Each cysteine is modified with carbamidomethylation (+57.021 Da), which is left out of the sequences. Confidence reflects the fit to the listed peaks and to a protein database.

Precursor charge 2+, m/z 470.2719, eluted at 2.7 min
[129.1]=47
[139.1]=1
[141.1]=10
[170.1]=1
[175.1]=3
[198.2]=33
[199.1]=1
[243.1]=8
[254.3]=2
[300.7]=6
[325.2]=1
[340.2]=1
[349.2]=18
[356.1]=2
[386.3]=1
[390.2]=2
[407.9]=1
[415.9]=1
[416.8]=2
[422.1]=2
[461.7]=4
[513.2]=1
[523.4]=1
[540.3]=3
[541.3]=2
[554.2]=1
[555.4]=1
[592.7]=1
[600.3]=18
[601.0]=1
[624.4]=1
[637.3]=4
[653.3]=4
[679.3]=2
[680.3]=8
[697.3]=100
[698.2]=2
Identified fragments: 175.1 y1 +R; 600.3 y5; 300.7 y5(2+); 697.3 y6 +P; 349.2 y6(2+); 243.1 b2 +KN; 540.3 b5 +PLS; 637.3 b6 +P; 679.3 y6-H2O; 680.3 y6-NH3; 698.2 y6 isotope
Possible peptides:
1. KNPLSPQR | very high, 98%
Formula: C40H70N14O12
Calculated mass: 938.5298 Da
Intensity explained: 57%
Bonds covered: 5 of 7
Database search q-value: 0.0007

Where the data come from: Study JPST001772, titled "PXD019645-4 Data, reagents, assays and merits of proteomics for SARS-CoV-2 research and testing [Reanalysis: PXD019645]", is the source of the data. Peptides were produced with trypsin as the protease. The data come from Orbitrap Fusion Lumos. Fragments were measured at unit resolution, so match them within 0.5 m/z.